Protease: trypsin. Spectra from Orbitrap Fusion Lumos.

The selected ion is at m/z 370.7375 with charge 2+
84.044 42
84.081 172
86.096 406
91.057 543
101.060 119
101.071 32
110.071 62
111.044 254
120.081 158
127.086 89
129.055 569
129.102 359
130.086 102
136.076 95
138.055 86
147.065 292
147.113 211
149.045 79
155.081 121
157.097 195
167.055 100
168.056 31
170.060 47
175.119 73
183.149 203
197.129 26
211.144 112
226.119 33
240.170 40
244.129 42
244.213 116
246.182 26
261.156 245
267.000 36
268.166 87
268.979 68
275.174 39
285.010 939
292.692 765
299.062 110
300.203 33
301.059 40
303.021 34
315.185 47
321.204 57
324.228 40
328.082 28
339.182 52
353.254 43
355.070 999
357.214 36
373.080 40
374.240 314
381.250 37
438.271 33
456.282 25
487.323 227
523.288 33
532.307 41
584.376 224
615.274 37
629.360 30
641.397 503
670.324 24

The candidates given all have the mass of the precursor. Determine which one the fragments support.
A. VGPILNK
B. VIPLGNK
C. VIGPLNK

Selected: A, VGPILNK. Ion matches (b and y): 9 for A, 4 for B and 5 for C.

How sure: 0.99
Annotation: [(147.113, "y1 +K"), (261.156, "y2 +N"), (374.240, "y3 +L"), (487.323, "y4 +I"), (584.376, "y5 +P"), (292.692, "y5 2+"), (641.397, "y6 +G"), (321.204, "y6 2+"), (157.097, "b2 +VG"), (130.086, "y1-NH3"), (244.129, "y2-NH3"), (357.214, "y3-NH3"), (129.102, "a2"), (268.166, "int(GPI)"), (324.228, "int(PIL)"), (381.250, "int(GPIL)"), (438.271, "int(PILN)"), (84.081, "imm. K-NH3"), (86.096, "imm. L/I")]